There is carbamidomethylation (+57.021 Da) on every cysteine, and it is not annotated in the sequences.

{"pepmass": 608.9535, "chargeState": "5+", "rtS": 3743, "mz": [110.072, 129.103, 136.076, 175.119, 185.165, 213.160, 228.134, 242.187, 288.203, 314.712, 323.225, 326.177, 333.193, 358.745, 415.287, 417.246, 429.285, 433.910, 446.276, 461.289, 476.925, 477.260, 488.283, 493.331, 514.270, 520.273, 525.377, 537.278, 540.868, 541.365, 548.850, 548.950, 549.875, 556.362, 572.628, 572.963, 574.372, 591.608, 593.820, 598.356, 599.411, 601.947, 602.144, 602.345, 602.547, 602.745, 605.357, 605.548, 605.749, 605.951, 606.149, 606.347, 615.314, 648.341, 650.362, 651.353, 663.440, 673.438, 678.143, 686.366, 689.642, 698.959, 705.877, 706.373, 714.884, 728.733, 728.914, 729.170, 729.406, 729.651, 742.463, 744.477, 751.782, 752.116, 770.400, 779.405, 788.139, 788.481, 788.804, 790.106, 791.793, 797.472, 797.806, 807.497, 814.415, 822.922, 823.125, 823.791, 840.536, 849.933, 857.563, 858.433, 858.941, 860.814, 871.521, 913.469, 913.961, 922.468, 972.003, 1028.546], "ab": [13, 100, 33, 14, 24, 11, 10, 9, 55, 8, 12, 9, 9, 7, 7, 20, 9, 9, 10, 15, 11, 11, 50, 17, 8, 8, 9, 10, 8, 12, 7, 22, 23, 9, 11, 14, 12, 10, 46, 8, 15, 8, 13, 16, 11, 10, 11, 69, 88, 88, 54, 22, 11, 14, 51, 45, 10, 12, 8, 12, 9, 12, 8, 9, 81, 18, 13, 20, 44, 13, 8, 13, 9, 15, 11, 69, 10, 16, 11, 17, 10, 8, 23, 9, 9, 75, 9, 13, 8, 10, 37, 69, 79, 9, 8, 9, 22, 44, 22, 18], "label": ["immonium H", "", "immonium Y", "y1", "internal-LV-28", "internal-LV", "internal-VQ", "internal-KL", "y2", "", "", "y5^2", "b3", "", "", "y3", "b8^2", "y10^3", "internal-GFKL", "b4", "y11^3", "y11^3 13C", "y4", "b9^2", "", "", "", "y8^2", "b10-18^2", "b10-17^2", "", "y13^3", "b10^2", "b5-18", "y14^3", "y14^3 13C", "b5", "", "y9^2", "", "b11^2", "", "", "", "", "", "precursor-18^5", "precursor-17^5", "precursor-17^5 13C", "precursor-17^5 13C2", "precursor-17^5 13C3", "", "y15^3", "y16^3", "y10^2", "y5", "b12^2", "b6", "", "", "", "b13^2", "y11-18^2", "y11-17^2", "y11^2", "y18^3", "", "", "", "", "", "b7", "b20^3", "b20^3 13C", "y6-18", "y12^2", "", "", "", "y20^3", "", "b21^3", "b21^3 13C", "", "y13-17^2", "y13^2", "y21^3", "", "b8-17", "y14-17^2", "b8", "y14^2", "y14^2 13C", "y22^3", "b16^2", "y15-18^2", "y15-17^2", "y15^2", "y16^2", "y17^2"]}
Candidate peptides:
1. KGFKLVALKLVQASEELLREHYAELR (99%)
Mass error: +2.6 ppm
Explained intensity: 79%
Cleavages seen: 22 of 25
Species: Homo sapiens
Precursor neutral mass: 3039.731 Da
Residues whose order the peaks leave open: K1-F3, R19-E20

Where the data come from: The material is from Homo sapiens. The proteins had been digested by trypsin. The fragments were produced by HCD.